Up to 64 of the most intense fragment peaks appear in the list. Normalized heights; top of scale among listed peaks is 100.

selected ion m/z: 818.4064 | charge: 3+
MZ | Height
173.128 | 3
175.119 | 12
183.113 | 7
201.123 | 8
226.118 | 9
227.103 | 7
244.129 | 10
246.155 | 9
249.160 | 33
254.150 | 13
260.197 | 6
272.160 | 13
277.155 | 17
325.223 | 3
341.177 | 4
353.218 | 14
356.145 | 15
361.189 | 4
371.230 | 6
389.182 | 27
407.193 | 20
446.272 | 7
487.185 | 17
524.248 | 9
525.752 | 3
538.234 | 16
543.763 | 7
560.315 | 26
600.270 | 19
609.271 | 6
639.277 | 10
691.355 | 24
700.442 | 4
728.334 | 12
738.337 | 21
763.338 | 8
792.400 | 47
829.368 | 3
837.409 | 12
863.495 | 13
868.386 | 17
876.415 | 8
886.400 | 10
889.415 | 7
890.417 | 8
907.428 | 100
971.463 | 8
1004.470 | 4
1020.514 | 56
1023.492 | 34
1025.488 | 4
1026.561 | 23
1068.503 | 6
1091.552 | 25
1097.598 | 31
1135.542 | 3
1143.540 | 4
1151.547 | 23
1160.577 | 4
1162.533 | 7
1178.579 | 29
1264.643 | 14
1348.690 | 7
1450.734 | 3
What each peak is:
173.128	internal-IS-CO
175.119	y1
183.113	internal-IS-H2O
201.123	internal-IS
227.103	internal-PE
246.155	y2
249.160	a2
254.150	internal-TGI-H2O
272.160	internal-TGI
277.155	b2
356.145	internal-PEE
446.272	y4
487.185	internal-PEEM
560.315	y5
600.270	internal-PEEMI
691.355	y6
763.338	b6
792.400	y7
876.415	b7
889.415	y8-H2O
907.428	y8
1004.470	b8
1020.514	y9
1091.552	y10
1160.577	y11-H2O
1162.533	b10
1178.579	y11
1348.690	y13
Matches:
1) IYPEEMIQTGISAIDTMNSIAR, firm
Modifications: none | Chemical formula: C105H173N27O36S2 | Monoisotopic mass: 2452.1978 Da | Share of listed intensity explained: 57% | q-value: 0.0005 | From protein: Vacuolar proton pump subunit B (NEMVEDRAFT_v1g99968, A7S0L1) | Location: 145-166

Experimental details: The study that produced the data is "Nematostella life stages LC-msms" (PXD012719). This one is from Nematostella vectensis. Proteolytic enzyme: trypsin. The spectra were recorded on Q Exactive. Processing: isotope clusters collapsed and converted to charge 1; other peaks left as measured.